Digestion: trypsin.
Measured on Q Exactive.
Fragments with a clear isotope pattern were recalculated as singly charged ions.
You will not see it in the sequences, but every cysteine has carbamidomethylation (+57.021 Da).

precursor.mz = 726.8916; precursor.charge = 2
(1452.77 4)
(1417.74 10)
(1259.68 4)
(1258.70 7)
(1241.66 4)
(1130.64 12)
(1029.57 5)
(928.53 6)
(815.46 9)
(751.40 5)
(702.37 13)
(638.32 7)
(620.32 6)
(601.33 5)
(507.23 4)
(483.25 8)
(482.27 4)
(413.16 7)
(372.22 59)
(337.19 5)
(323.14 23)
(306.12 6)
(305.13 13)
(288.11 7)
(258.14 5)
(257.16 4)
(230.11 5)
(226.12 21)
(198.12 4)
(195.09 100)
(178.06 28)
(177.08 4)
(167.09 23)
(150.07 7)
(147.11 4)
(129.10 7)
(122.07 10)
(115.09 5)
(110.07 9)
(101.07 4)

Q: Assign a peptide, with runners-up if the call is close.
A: {"GHQTTLITTQPQK": "99%"}

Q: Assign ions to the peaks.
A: 101.07 immonium Q; 110.07 immonium H; 129.10 y1-H2O; 147.11 y1; 167.09 a2; 177.08 b2-H2O; 195.09 b2; 198.12 int. QP-CO; 226.12 int. QP; 230.11 int. QT; 257.16 y2-H2O; 258.14 y2-NH3; 305.13 b3-H2O; 306.12 b3-NH3; 323.14 b3; 372.22 y3; 482.27 y4-H2O; 483.25 y4-NH3; 507.23 b5-H2O; 601.33 y5; 620.32 b6-H2O; 638.32 b6; 702.37 y6; 751.40 b7; 815.46 y7; 1130.64 y10; 1258.70 y11; 1452.77 prec

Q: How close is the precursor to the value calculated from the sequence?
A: Since the calculated m/z is 726.8939, the error works out to -3.2 ppm.

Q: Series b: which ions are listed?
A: b2, b3, b6 and b7.

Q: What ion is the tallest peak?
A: m/z 195.09 corresponds to b2, i.e. the first 2 residues (GH), charge 1+.